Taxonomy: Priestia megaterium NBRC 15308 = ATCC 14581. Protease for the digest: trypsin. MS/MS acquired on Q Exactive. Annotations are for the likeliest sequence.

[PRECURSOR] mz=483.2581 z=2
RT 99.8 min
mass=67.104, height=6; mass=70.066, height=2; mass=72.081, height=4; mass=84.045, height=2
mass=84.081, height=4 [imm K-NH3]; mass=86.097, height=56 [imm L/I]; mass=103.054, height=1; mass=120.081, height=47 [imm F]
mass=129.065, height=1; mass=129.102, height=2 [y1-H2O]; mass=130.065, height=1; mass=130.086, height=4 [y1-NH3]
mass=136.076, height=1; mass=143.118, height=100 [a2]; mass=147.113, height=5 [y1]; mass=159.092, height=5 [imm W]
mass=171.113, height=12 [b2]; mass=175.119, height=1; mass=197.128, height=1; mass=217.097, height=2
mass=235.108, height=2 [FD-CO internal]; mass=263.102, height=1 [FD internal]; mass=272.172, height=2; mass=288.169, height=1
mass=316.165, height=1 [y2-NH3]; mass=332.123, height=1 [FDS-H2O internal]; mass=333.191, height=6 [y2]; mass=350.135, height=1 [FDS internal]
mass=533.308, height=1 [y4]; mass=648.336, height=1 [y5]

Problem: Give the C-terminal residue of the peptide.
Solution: Lysine [K].

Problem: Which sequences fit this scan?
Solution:
#1 GLFDSLWK (very strong)

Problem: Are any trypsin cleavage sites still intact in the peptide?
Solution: None present.

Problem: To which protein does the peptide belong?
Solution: Glycosyltransferase like 2 family protein (BG04_3229, A0A0B6ART3), residues 328 to 335.